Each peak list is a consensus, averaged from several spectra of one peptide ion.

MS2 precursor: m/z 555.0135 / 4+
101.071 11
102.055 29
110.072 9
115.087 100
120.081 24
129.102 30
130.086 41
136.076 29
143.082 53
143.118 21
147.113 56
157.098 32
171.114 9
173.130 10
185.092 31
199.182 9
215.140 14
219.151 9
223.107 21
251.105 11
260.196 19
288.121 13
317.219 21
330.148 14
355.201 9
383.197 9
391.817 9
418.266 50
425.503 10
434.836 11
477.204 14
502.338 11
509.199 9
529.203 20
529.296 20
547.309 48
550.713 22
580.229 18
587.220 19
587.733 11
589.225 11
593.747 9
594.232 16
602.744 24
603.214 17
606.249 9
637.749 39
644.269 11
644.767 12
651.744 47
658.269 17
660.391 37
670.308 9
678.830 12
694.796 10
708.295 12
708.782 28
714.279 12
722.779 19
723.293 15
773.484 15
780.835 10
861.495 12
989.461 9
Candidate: AAPSYEELSNSQELLETGIK and a potassium ion in place of a proton (+37.956 Da), position not fixed by the fragments
Confidence: 90%
Protein match: ATP synthase subunit beta (atpD, P0ABB4); Organism: Escherichia coli
Peak labels:
mz,ion
101.071,immonium Q
102.055,immonium E
115.087,a2
129.102,y1-H2O
130.086,y1-NH3
136.076,immonium Y
143.082,b2
147.113,y1
260.196,y2
288.121,ETG internal
317.219,y3
418.266,y4
477.204,PSYE internal
529.296,y5-H2O
547.309,y5
660.391,y6
773.484,y7
989.461,y17^2+

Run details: The sample derives from Escherichia coli. The data were collected using HCD fragmentation.